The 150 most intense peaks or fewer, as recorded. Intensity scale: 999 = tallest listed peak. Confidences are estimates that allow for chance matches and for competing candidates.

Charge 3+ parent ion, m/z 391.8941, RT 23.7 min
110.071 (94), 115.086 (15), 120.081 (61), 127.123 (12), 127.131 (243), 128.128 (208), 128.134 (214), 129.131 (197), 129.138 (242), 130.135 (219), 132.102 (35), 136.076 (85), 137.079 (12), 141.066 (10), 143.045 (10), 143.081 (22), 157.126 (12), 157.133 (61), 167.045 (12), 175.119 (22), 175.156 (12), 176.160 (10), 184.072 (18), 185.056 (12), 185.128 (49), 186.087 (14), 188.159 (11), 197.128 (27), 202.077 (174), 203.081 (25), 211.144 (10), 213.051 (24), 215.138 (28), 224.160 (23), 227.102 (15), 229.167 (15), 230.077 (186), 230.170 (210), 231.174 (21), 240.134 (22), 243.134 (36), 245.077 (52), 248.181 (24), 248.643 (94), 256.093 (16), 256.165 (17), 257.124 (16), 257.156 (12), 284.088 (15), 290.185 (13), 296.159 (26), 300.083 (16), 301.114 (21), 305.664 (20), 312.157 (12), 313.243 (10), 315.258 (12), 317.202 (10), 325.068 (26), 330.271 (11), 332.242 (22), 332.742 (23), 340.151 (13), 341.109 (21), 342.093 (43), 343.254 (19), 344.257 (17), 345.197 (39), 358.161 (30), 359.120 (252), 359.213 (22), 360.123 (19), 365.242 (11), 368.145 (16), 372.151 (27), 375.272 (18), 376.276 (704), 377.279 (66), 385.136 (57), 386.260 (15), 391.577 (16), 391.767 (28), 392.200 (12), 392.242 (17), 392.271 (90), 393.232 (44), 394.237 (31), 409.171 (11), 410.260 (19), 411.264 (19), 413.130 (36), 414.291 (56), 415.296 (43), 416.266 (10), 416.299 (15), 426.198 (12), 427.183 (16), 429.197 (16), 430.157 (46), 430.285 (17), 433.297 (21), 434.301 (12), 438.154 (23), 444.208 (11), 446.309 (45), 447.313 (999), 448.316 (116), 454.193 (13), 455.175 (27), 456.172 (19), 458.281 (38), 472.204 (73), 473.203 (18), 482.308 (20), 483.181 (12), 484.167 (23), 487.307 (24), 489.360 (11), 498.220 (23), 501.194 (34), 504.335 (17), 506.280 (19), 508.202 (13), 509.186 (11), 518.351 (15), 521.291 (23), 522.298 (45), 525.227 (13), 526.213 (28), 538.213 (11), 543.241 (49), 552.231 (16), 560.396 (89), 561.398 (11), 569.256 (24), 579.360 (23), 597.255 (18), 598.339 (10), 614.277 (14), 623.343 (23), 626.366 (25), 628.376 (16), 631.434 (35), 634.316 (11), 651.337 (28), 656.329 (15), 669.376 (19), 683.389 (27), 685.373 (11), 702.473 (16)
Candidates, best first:
#1 NDEIAAIAK[+229.1629]: 99%
Formula: C48[13C]4H89N12[15N]O17 | Monoisotopic mass: 1172.6604 Da | Precursor error: +0.1 ppm | Backbone bonds with an ion: 7 of 8 | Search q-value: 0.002 | Measured neutral mass: 1172.660 Da
Peak assignments: 376.276 [y1], 447.313 [y2], 224.160 [y2^2], 560.396 [y3], 631.434 [y4], 702.473 [y5], 230.077 [b2], 359.120 [b3], 472.204 [b4], 543.241 [b5], 614.277 [b6], 430.285 [y2-17], 213.051 [b2-17], 341.109 [b3-18], 342.093 [b3-17], 454.193 [b4-18], 455.175 [b4-17], 525.227 [b5-18], 526.213 [b5-17], 597.255 [b6-17], 444.208 [a4], 115.086 [internal AA-28], 143.081 [internal AA], 157.133 [internal IA-28], 185.128 [internal IA], 215.138 [internal EI-28], 243.134 [internal EI], 245.077 [internal DE], 256.165 [internal IAA], 340.151 [internal DEI-18], 358.161 [internal DEI], 429.197 [internal DEIA], 230.170 [whole tag], 127.123 [reporter], 127.131 [reporter], 128.128 [reporter], 128.134 [reporter], 129.131 [reporter], 129.138 [reporter], 130.135 [reporter], 231.174 [whole tag 13C], 360.123 [b3 13C], 377.279 [y1 13C], 448.316 [y2 13C], 473.203 [b4 13C], 561.398 [y3 13C]

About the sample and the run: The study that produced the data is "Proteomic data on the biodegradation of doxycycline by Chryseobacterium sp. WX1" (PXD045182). Derived from Chryseobacterium sp. P567. Sample conditions: strain: WX1; material: cells; time: 24 h; medium: doxycycline degradation medium. Peptides were generated by digestion with trypsin. Instrument used: Orbitrap Exploris 480. Fragmentation used: HCD.